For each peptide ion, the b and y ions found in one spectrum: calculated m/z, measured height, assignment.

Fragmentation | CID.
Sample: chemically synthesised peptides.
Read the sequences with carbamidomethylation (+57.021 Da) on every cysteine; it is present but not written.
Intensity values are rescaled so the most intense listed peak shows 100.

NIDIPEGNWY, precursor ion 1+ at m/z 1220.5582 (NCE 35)
343.161	1	b3
368.160	1	y2
456.245	1	b4
482.203	1	y3
539.225	2	y4
553.298	1	b5
668.267	1	y5
682.341	1	b6
739.362	1	b7
765.320	100	y6
853.405	3	b8
878.404	6	y7
993.431	2	y8
1039.484	14	b9
1106.515	1	y9

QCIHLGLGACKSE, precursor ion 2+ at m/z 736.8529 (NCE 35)
235.092	6	y2
289.096	26	b2
326.142	2	y6++
355.176	7	b6++
363.187	15	y3
402.181	9	b3
411.195	6	y8++
440.229	7	b8++
467.737	3	y9++
523.218	46	y4
536.266	17	y10++
539.240	17	b4
592.808	15	y11++
594.255	24	y5
619.810	27	b11++
651.277	67	y6
652.324	44	b5
663.326	71	b12++
709.345	11	b6
764.361	14	y7
821.382	100	y8
822.429	65	b7
879.451	33	b8
934.466	78	y9
950.488	18	b9
1071.525	37	y10
1110.518	14	b10
1184.609	17	y11
1238.613	1	b11
1344.640	1	y12

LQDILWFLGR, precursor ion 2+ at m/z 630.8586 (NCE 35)
232.140	18	y2
242.150	22	b2
339.690	1	y5++
345.224	17	y3
357.177	29	b3
396.232	1	y6++
470.261	26	b4
492.293	62	y4
510.287	3	y8++
574.317	20	y9++
583.345	29	b5
678.372	100	y5
769.424	24	b6
791.456	78	y6
904.540	17	y7
916.493	9	b7
1019.567	98	y8
1029.577	17	b8
1086.598	6	b9
1147.626	1	y9